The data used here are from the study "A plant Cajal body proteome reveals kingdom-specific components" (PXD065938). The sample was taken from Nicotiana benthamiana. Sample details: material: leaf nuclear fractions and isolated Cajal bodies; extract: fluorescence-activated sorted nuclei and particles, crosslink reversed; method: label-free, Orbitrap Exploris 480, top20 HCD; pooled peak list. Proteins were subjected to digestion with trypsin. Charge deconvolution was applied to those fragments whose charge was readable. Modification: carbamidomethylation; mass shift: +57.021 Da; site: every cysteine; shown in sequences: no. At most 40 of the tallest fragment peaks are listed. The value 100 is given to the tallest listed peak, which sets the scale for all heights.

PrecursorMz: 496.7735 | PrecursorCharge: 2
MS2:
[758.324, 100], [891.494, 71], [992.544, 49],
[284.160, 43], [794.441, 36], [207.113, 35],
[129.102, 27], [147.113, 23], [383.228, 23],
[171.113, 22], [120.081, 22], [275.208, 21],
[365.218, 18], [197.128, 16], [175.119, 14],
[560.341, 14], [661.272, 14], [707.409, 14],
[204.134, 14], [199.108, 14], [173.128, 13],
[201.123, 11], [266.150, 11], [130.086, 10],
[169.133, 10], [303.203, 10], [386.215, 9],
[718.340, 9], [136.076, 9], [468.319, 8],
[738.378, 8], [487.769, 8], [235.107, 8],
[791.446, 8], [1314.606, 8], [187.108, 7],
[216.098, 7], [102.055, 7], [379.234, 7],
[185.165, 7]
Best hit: TPSFIGDKK - near certain
Modified residues: none | Molecular formula: C45H73N11O14 | Backbone bonds with an ion: 6 of 8 | Precursor neutral mass: 991.532 Da
Ion assignments: immonium F = 120.081, y1-H2O = 129.102, y1-NH3 = 130.086, y1 = 147.113, a2 = 171.113, b2 = 199.108, y2 = 275.208, prec-H2O++ = 487.769, y5 = 560.341, y6 = 707.409, b7 = 718.340, y7 = 794.441, y8 = 891.494, prec = 992.544